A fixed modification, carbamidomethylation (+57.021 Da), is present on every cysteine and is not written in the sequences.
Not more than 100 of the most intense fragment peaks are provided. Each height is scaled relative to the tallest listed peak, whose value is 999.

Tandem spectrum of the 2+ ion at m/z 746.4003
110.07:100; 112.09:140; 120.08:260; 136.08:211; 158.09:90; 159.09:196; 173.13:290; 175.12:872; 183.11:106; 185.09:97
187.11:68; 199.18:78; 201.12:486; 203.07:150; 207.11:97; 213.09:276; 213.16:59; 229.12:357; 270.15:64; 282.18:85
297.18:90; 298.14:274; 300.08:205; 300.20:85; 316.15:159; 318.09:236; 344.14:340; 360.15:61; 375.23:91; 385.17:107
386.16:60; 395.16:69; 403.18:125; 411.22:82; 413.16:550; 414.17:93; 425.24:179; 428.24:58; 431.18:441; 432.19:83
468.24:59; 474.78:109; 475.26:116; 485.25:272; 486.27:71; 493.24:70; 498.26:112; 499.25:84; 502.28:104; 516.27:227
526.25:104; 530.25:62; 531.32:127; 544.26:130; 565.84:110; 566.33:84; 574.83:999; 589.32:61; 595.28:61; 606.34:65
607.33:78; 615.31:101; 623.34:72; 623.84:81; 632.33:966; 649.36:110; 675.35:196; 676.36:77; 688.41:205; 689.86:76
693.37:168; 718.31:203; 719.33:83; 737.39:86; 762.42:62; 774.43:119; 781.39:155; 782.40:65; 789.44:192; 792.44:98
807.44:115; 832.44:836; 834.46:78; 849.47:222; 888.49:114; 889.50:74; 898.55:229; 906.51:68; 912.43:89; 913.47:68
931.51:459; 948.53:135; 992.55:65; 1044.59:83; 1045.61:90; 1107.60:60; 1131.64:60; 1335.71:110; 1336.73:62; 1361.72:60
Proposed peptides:
1. LDDSLVSLFGNRR	0.99
Elemental formula: C64H106N20O21
Calculated monoisotopic mass: 1490.7841 Da
Error: +1.3 ppm
Intensity explained: 59%
Bond coverage: 9 of 12
Protein: Peroxiredoxin-5, mitochondrial (Prdx5, P99029)
Position in protein: 161-173
Species: Mus musculus
Measured neutral mass: 1490.786 Da
Cleavage: one end was not made by the enzyme
Order not shown by the fragments: S7-L8, G10-R12
Fragment assignments: y(1) at 175.12, y(4) at 502.28, y(5) at 649.36, y(7) at 849.47, y(7)++ at 425.24, y(8) at 948.53, y(8)++ at 474.78, y(9)++ at 531.32, y(10)++ at 574.83, y(11)++ at 632.33, y(12)++ at 689.86, b(2) at 229.12, b(3) at 344.14, b(4) at 431.18, b(5) at 544.26, y(1)-NH3 at 158.09, y(3)-NH3 at 428.24, y(4)-NH3 at 485.25, y(7)-NH3 at 832.44, y(8)-NH3 at 931.51, y(9)-NH3 at 1044.59, y(10)-NH3 at 1131.64, y(10)-NH3++ at 566.33, y(11)-H2O++ at 623.34, b(4)-H2O at 413.16, b(5)-H2O at 526.25, a(2) at 201.12, a(3) at 316.15, a(5) at 516.27, precursor-H2O++ at 737.39, int VS at 187.11, int DS at 203.07, int LV at 213.16, int DDS-H2O at 300.08, int DDS at 318.09, immonium R-NH3 at 112.09, immonium F at 120.08

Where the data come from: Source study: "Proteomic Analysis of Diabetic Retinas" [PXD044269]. Biological source: Mus musculus. The sample: strain: C57BL/6J; material: retina; extract: global proteome (no glycan enrichment). For digestion, trypsin was used. MS instrument: LTQ Orbitrap Velos | fragmentation: HCD.